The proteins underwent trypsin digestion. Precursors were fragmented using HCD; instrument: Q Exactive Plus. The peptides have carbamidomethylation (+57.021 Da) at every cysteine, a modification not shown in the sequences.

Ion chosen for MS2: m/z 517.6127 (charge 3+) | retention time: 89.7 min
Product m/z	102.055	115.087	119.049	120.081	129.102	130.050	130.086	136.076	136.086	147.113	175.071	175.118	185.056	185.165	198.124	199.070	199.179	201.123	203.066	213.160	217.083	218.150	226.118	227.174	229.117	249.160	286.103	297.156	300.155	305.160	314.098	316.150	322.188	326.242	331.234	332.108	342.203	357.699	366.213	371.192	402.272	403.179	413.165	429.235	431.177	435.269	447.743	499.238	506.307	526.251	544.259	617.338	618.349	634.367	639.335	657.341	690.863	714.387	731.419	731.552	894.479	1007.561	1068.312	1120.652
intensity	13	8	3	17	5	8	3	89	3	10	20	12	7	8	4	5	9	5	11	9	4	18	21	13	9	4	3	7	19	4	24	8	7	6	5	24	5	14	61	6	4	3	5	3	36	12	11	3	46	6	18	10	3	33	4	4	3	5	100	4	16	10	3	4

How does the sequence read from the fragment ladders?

Neutral mass 1549.816 Da (precursor m/z 517.6127, 3+).

We read the y series from the C-terminus, starting from water plus a proton (19.018):
y1 175.118: +156.100 = R
y2 322.188: +147.070 = F
y3 435.269: +113.081 = L/I
y4 506.307: +71.038 = A
y5 634.367: +128.060 = Q
y6 731.419: +97.052 = P
y7 894.479: +163.060 = Y
y8 1007.561: +113.082 = L/I
y9 1120.652: +113.091 = L/I
From: last y ion; to: whole peptide (MH+); difference: 430.17 = residues not identified by this step

Beginning at a proton (1.007), read the b ions from the N-terminus:
b2 203.066: +202.059 = a gap that fits A + M, or D + S (order open)
b3 332.108: +129.042 = E
b4 431.177: +99.069 = V
b5 544.259: +113.082 = L/I
b6 657.341: +113.082 = L/I

Result: (202.059 Da)EVLLYPQALFR, incomplete where a mass is shown. Each L may be isoleucine.

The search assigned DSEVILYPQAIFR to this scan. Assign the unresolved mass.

202.059: DS, 202.059 by calculation
Calculated mass 1549.814 Da; observed 1549.816 Da.

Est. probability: 0.99
Assignments: {"102.055": "E immonium", "120.081": "F immonium", "136.076": "Y immonium", "175.071": "a2", "175.118": "y1", "185.056": "b2-H2O", "185.165": "int. VI-CO", "198.124": "int. PQ-CO", "199.070": "int. SE-H2O", "199.179": "int. IL-CO", "201.123": "int. EV-CO", "203.066": "b2", "213.160": "int. VI", "217.083": "int. SE", "226.118": "int. PQ", "227.174": "int. IL", "229.117": "int. EV", "297.156": "int. PQA", "305.160": "y2-NH3", "314.098": "b3-H2O", "316.150": "int. SEV", "322.188": "y2", "326.242": "int. VIL", "332.108": "b3", "342.203": "int. EVI", "357.699": "y6-NH3^2+", "366.213": "y6^2+", "403.179": "a4", "413.165": "b4-H2O", "429.235": "int. SEVI", "431.177": "b4", "435.269": "y3", "447.743": "y7^2+", "506.307": "y4", "526.251": "b5-H2O", "544.259": "b5", "617.338": "y5-NH3", "634.367": "y5", "639.335": "b6-H2O", "657.341": "b6", "714.387": "y6-NH3", "731.419": "y6", "894.479": "y7", "1007.561": "y8", "1120.652": "y9"}